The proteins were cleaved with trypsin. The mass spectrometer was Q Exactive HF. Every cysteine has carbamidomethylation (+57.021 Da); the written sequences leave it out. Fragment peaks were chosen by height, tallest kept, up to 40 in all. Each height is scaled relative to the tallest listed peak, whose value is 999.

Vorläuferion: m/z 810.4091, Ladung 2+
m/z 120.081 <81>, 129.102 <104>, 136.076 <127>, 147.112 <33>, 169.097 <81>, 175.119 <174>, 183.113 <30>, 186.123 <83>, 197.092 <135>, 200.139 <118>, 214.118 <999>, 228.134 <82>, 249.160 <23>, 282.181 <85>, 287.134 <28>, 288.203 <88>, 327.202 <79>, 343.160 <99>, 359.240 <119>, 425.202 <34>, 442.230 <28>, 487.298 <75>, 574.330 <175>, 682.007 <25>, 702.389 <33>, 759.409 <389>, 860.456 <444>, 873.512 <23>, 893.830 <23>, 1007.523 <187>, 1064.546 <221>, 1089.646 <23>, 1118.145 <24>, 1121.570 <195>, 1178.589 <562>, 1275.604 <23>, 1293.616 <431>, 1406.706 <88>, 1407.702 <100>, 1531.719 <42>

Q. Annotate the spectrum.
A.
175.119,y1+ +R
288.203,y2+ +L
359.240,y3+ +A
487.298,y4+ +Q
574.330,y5+ +S
702.389,y6+ +Q
759.409,y7+ +G
860.456,y8+ +T
1007.523,y9+ +F
1064.546,y10+ +G
1121.570,y11+ +G
1178.589,y12+ +G
1293.616,y13+ +D
1406.706,y14+ +L
214.118,b2+ +VN
327.202,b3+ +L
442.230,b4+ +D
1275.604,y13-H2O+
197.092,b2-NH3+
425.202,b4-NH3+
186.123,a2+
200.139,int(NL-CO)
228.134,int(NL)
287.134,int(TGQ)
343.160,int(NLD)
120.081,imm. F
1407.702,y14+ isotope

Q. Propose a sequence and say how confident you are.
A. VNLDGGGFTGQSQALR
Certainty: 99%

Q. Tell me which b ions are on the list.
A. b2, b3 and b4.

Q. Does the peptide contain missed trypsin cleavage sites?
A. No.